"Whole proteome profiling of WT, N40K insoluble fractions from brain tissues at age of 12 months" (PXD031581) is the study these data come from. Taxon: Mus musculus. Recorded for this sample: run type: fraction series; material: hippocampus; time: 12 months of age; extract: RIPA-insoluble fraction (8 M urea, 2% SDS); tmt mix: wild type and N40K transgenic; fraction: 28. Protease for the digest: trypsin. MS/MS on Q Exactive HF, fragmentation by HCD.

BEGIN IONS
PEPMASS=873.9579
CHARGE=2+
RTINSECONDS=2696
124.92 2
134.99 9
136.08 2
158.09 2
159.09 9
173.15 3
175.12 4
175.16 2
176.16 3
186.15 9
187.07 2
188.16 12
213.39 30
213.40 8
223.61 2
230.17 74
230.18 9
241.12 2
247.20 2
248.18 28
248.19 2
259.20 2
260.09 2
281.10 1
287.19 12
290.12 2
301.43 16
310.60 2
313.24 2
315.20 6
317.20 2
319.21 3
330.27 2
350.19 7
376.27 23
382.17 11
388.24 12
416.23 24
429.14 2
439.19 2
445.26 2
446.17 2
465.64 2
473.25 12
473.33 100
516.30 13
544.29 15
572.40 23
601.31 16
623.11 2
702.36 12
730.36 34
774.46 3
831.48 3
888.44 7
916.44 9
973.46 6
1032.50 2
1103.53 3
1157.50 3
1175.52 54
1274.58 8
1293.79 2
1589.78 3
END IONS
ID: [TMT6plex]-GEGAGEWGSDVPK[TMT6plex]
Confidence in the match: 0.99
Mods: a TMT 6/10/11-plex tag on the N-terminus and a TMT 6/10/11-plex tag on K13
Formula: C71[13C]8H121N17[15N]2O25
Theoretical neutral mass: 1745.8990 Da
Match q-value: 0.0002
Source protein: non-specific serine/threonine protein kinase (Lmtk3, A0A3B2WCD2)
Position in protein: 911-923
Species: Mus musculus
Order taken from the database: S9-D10
What each peak is:
* 159.09 = W immonium
* 187.07 = internal-EG
* 230.17 = intact tag
* 259.20 = a1+
* 260.09 = internal-GSD
* 287.19 = b1+
* 376.27 = y1+
* 388.24 = a2+
* 416.23 = b2+
* 445.26 = a3+
* 446.17 = internal-WGSD
* 473.25 = b3+
* 473.33 = y2+
* 516.30 = a4+
* 544.29 = b4+
* 572.40 = y3+
* 601.31 = b5+
* 702.36 = a6+
* 730.36 = b6+
* 774.46 = y5+
* 831.48 = y6+
* 888.44 = a7+
* 916.44 = b7+
* 973.46 = b8+
* 1157.50 = b10-H2O+
* 1175.52 = b10+
* 1274.58 = b11+